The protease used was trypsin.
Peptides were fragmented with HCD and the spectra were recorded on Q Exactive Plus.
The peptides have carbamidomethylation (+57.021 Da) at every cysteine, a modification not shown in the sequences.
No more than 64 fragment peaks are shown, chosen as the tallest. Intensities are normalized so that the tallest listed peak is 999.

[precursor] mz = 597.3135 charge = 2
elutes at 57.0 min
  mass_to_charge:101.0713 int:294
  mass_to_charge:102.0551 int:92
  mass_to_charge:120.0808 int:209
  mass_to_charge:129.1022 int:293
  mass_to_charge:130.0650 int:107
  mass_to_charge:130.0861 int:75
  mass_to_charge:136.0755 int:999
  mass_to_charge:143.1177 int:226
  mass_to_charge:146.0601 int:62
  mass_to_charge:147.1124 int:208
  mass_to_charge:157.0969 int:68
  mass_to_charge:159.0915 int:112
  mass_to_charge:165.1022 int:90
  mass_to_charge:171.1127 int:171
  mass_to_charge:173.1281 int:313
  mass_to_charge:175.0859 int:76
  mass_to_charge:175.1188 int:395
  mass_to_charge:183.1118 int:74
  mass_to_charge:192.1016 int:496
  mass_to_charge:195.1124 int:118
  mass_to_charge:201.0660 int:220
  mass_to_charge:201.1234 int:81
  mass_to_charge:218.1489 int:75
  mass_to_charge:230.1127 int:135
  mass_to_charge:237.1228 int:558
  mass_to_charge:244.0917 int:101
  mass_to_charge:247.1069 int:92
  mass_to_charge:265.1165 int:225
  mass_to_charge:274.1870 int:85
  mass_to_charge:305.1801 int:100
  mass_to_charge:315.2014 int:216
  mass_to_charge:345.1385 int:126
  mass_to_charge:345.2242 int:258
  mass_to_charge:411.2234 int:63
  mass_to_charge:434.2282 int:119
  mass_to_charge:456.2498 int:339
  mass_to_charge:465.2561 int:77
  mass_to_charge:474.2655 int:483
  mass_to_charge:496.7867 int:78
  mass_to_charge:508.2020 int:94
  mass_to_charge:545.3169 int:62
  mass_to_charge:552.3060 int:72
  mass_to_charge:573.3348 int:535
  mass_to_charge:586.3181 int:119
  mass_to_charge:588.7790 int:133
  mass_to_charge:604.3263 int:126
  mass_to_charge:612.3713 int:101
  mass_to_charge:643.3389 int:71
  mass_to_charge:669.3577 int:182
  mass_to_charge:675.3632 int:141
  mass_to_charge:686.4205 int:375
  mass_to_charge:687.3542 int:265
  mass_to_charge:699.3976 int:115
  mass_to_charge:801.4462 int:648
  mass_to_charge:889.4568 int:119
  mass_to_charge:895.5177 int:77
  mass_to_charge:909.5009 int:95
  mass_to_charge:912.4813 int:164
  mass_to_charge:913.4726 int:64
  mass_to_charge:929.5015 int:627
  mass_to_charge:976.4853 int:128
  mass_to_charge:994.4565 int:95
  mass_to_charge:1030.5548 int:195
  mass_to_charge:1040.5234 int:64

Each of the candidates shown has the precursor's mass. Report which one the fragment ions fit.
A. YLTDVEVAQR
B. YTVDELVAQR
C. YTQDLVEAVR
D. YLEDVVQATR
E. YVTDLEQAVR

Candidate C, YTQDLVEAVR.

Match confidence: 0.99
Peak annotations: 101.0713: Q immonium | 102.0551: E immonium | 136.0755: Y immonium | 143.1177: internal AV-28 | 171.1127: internal AV | 175.1188: y1 | 230.1127: internal TQ | 237.1228: a2 | 244.0917: internal QD | 247.1069: b2-18 | 265.1165: b2 | 274.1870: y2 | 345.1385: internal TQD | 345.2242: y3 | 465.2561: y8^2 | 474.2655: y4 | 508.2020: b4 | 573.3348: y5 | 686.4205: y6 | 801.4462: y7 | 912.4813: y8-17 | 929.5015: y8 | 1030.5548: y9